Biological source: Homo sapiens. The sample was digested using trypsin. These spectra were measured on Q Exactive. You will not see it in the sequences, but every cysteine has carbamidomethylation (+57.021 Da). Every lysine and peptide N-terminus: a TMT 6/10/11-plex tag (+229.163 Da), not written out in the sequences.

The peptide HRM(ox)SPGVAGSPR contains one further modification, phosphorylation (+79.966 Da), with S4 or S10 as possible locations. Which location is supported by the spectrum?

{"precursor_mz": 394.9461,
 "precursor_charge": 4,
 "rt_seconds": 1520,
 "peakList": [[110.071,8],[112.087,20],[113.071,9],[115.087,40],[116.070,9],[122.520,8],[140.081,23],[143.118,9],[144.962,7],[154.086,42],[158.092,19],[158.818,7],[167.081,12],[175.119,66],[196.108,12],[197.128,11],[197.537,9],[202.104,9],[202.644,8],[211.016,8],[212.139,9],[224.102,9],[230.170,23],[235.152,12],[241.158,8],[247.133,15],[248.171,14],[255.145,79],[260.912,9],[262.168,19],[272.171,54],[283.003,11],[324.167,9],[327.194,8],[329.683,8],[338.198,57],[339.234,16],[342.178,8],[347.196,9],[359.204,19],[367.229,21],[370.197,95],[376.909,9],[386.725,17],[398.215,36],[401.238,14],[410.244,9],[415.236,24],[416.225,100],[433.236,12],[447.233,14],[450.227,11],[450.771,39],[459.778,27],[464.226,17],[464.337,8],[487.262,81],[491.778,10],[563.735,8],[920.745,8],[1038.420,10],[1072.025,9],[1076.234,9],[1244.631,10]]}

Take y3 at 359.204, y4 at 416.225 and y5 at 487.262: this evidence fits S4 and not S10. Assigned site S4: HRM(ox)S(ph)PGVAGSPR.

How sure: very high, 99%
Fragment matches:
y4	416.225
b4-98^2+	370.197
y5	487.262
y2-17	255.145
y1	175.119
y2	272.171
y4-18	398.215
tag ion	230.170
b1	367.229
imm. R-17	112.087
b2^2+	262.168
y1-17	158.092
y3	359.204
a1	339.234
b6-98^2+	447.233
y3-17	342.178
imm. H	110.071